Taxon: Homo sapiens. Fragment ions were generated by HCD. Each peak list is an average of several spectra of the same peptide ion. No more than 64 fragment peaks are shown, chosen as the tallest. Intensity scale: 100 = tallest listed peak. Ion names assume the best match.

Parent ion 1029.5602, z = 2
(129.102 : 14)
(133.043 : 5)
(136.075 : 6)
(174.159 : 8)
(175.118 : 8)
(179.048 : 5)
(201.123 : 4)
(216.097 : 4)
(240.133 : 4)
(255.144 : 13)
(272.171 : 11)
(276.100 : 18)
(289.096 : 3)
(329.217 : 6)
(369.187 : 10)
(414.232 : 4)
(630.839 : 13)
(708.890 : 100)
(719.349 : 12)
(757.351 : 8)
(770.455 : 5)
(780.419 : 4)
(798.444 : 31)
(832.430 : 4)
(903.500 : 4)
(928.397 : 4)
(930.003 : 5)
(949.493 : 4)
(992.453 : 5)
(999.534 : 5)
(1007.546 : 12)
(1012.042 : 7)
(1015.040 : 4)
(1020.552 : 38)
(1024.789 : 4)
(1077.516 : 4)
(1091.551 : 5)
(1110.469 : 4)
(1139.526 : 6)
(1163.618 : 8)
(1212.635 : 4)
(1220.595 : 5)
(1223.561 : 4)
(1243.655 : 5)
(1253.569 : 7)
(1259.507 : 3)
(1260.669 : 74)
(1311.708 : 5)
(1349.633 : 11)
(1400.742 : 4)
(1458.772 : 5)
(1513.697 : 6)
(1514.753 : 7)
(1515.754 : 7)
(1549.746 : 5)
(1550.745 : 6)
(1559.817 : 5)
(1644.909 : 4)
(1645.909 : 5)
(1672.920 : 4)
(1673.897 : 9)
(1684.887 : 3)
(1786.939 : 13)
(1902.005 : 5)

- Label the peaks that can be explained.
  175.12 [y1] | 272.17 [y2] | 903.50 [y8] | 1163.62 [y10] | 1260.67 [y11] | 630.84 [y11^2] | 708.89 [y12^2] | 201.12 [b2] | 414.23 [b5] | 798.44 [b8] | 1212.64 [b12] | 1311.71 [b13] | 1458.77 [b14] | 1559.82 [b15] | 780.42 [b15^2] | 1786.94 [b17] | 255.14 [y2-17] | 369.19 [y3-17] | 1243.66 [y11-17] | 1684.89 [y15-17] | 240.13 [b3-18] | 770.46 [a8] | 1020.55 [precursor-18^2] | 136.08 [imm. Y]

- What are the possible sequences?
  1. ISGVGIDRPPYGVFTINPR, 99%

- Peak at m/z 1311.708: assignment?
  The m/z 1311.708 peak is b13, meaning the first 13 residues (ISGVGIDRPPYGV), charge 1+.

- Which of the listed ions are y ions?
  y1, y2, y8, y10, y11 and y12.